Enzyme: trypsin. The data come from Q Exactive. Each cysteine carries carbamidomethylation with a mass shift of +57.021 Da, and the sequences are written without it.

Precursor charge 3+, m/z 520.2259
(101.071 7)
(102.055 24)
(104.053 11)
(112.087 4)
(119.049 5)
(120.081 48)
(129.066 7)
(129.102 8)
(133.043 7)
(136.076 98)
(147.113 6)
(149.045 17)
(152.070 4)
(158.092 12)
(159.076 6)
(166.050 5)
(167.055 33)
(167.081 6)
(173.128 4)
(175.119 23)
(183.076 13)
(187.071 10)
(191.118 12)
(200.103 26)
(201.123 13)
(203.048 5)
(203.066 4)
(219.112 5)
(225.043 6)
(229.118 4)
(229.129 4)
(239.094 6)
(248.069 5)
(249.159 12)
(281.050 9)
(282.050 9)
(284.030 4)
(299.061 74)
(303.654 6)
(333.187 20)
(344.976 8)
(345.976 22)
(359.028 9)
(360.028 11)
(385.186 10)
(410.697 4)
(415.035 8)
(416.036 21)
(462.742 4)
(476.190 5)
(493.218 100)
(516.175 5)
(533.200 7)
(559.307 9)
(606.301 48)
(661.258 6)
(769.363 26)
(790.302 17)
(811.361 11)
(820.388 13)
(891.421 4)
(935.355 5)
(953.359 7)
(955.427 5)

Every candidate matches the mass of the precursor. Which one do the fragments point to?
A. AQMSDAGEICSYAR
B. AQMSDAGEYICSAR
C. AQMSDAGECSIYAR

B fits best.

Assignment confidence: confident, 99%
Peak identities: 101.071 is imm Q, 102.055 is imm E, 104.053 is imm M, 112.087 is imm R-NH3, 129.066 is internal-AG, 133.043 is imm C(cam), 136.076 is imm Y, 158.092 is y(1)-NH3, 159.076 is internal-SA, 175.119 is y(1), 183.076 is b(2)-NH3, 187.071 is internal-DA, 200.103 is b(2), 203.066 is internal-SD, 229.129 is y(2)-NH3, 248.069 is internal-CS, 303.654 is y(5)++, 333.187 is y(3), 385.186 is y(6)++, 476.190 is y(4)-NH3, 493.218 is y(4), 516.175 is b(5)-NH3, 533.200 is b(5), 606.301 is y(5), 661.258 is b(7), 769.363 is y(6), 790.302 is b(8), 935.355 is b(9)-H2O, 953.359 is b(9), 955.427 is y(8)